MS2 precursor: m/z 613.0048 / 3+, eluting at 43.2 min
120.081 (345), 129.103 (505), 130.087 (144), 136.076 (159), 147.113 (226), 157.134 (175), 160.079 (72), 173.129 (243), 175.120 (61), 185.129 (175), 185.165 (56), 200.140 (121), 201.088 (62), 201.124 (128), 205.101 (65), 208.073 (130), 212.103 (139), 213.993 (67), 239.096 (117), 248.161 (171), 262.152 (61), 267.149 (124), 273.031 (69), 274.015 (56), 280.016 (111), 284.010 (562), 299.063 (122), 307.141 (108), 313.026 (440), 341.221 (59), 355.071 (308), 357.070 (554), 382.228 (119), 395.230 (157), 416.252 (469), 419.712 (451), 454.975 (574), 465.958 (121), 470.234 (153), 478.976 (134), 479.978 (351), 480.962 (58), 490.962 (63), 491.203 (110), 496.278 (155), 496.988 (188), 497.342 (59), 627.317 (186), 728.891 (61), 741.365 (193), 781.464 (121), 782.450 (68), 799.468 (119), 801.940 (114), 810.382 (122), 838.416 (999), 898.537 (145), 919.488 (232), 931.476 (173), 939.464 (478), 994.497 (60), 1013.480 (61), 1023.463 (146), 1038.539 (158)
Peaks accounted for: 147.11 (y1), 248.16 (y2), 395.23 (y3), 496.28 (y4), 627.32 (y5), 741.37 (y6), 838.42 (y7), 419.71 (y7^2), 939.46 (y8), 470.23 (y8^2), 1038.54 (y9), 200.14 (b2), 497.34 (b5), 799.47 (b8), 898.54 (b9), 129.10 (y1-H2O), 130.09 (y1-NH3), 781.46 (b8-H2O), 782.45 (b8-NH3), 341.22 (internal IIN), 120.08 (F immonium)
Best match: AKAIINSTVTPNMTFTK
Confidence in the match: near certain
Chemical formula: C81H137N21O25S | Share of listed intensity explained: 41% | Protein match: Homer protein homolog 3 (HOMER3, Q9NSC5) | Location: 56-72 | Residues whose order the peaks leave open: A1-K2, A3-I5, N6-T8

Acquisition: The sample originates from Homo sapiens. Tandem mass spectra were obtained by HCD.